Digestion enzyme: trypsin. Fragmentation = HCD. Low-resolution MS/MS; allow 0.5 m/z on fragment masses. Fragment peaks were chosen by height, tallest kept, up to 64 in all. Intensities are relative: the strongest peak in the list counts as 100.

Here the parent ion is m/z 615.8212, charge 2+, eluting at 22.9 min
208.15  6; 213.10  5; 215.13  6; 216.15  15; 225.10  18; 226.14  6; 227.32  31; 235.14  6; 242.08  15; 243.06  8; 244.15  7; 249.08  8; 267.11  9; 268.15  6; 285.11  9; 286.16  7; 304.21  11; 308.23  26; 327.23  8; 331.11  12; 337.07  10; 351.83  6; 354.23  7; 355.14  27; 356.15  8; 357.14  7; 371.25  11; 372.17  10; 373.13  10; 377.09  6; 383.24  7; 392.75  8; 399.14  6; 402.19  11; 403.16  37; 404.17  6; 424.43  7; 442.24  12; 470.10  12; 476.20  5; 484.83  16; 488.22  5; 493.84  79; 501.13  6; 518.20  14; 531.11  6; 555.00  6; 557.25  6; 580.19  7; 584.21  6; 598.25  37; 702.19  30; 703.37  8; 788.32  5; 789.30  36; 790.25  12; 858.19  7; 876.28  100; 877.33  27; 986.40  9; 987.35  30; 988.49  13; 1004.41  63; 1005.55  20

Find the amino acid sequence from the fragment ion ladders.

A neutral mass of 1229.628 Da follows from the precursor at m/z 615.8212 with charge 2+.

From the C-terminus, the y series, with water plus one proton (19.018) as its origin:
y2 304.21: +285.19 = possibly E + R, or V + W
y3 403.16: +98.95 = V
y4 518.20: +115.04 = D
y6 702.19: +183.99 = possibly A + L/I, or P + S
y7 789.30: +87.11 = S
y8 876.28: +86.98 = S
y9 1004.41: +128.13 = K/Q
Gap between the last y ion and the whole peptide (MH+): 226.23 = possibly E + P, or L/I + L/I

b ions: N-terminus first, starting mass one proton (1.007):
b2 227.32: +226.31 = possibly E + P, or L/I + L/I
b3 355.14: +127.82 = K/Q
b4 442.24: +87.10 = S

These singly charged ions give only part of the sequence: [gap 226.31](K/Q)SS[gap 183.99]DV[gap 285.19].

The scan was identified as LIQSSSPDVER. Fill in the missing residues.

- LI: calculated 226.168, observed 226.31
- SP: calculated 184.085, observed 183.99
- ER: calculated 285.144, observed 285.19
The peptide's calculated mass is 1229.625 Da.

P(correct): 0.99
Fragment matches: [(304.21, "y(2)"), (403.16, "y(3)"), (518.20, "y(4)"), (308.23, "y(5)++"), (702.19, "y(6)"), (351.83, "y(6)++"), (789.30, "y(7)"), (876.28, "y(8)"), (1004.41, "y(9)"), (227.32, "b(2)"), (355.14, "b(3)"), (442.24, "b(4)"), (501.13, "y(4)-NH3"), (986.40, "y(9)-H2O"), (987.35, "y(9)-NH3"), (493.84, "y(9)-H2O++"), (337.07, "b(3)-H2O"), (327.23, "a(3)"), (598.25, "b(6)-H2O or y(5)-NH3"), (356.15, "b(3) isotope"), (404.17, "y(3) isotope"), (703.37, "y(6) isotope"), (790.25, "y(7) isotope"), (877.33, "y(8) isotope"), (988.49, "y(9)-NH3 isotope"), (1005.55, "y(9) isotope")]